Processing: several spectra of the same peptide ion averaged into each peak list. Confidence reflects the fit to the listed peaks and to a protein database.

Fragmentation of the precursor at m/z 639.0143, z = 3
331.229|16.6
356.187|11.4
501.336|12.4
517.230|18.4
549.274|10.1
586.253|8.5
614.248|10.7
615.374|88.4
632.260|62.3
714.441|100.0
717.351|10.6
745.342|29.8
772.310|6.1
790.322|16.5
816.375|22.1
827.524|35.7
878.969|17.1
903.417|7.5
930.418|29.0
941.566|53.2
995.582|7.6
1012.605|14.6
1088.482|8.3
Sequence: GTPGFSGADLANLVNVAALK, probability 90%
Modified residues: none; Molecular formula: C85H139N23O27; Theoretical neutral mass: 1914.0211 Da; Intensity explained: 71%; Bonds covered: 9 of 19
Ions assigned: {"331.23": "y3", "501.34": "y5", "615.37": "y6", "714.44": "y7", "827.52": "y8", "941.57": "y9", "1012.61": "y10", "878.97": "y18++", "790.32": "b9", "903.42": "b10", "1088.48": "b12", "995.58": "y10-NH3", "586.25": "b7-H2O", "772.31": "b9-H2O", "356.19": "NVAA internal", "517.23": "PGFSGA internal"}

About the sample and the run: The biological material was derived from Zea mays. Fragmentation = CID.